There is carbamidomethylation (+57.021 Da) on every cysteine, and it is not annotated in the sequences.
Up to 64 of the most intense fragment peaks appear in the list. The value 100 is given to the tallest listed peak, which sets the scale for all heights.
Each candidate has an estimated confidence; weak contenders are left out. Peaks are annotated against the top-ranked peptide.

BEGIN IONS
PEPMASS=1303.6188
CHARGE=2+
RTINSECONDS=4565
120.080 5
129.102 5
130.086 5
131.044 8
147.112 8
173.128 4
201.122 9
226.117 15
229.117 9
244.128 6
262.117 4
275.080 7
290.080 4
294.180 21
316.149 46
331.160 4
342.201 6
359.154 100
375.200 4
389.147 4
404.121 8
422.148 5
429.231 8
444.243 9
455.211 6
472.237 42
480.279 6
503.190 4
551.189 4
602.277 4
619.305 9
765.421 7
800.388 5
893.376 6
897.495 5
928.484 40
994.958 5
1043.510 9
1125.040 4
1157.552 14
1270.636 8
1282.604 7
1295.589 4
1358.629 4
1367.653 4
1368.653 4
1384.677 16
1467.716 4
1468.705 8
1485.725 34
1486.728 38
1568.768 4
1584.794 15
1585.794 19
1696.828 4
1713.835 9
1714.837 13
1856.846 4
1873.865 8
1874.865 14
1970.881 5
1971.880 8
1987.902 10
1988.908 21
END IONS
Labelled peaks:
147.112 y1
294.180 y2
480.279 y4
765.421 y6
928.484 y7
1043.510 y8
1157.552 y9
1270.636 y10
1384.677 y11
1485.725 y12
1584.794 y13
1713.835 y14
1873.865 y15
1987.902 y16
131.044 b1
244.128 b2
359.154 b3
472.237 b4
619.305 b5
893.376 b7
129.102 y1-H2O
130.086 y1-NH3
1367.653 y11-NH3
1467.716 y12-H2O
1468.705 y12-NH3
1856.846 y15-NH3
1970.881 y16-NH3
226.117 b2-H2O
331.160 a3
444.243 a4
173.128 internal VT-CO
201.122 internal VT
229.117 internal LD
262.117 internal FN
275.080 internal NC
290.080 internal CE
316.149 internal ESV
342.201 internal LDL
375.200 internal LFN
389.147 internal CEV
404.121 internal NCE
422.148 internal FNC
503.190 internal NCEV
551.189 internal FNCE
120.080 imm. F
1368.653 y11-NH3 isotope
1486.728 y12 isotope
1585.794 y13 isotope
1714.837 y14 isotope
1874.865 y15 isotope
1971.880 y16-NH3 isotope
1988.908 y16 isotope
Leading candidate: [+43.0058]-SLDLFNCEVTNLNDYRESVFK (confidence 0.99)
PTMs: carbamylation on the N-terminus | Molecular formula: C113H172N30O39S | Calculated mass: 2605.2119 Da | Mass error: +4.3 ppm | Protein match: Acidic leucine-rich nuclear phosphoprotein 32 family member B (ANP32B, Q92688) | Residues: 117-137 | Species: Homo sapiens

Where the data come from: The sample originates from Homo sapiens. The sample was digested using trypsin. Fragmentation type: HCD.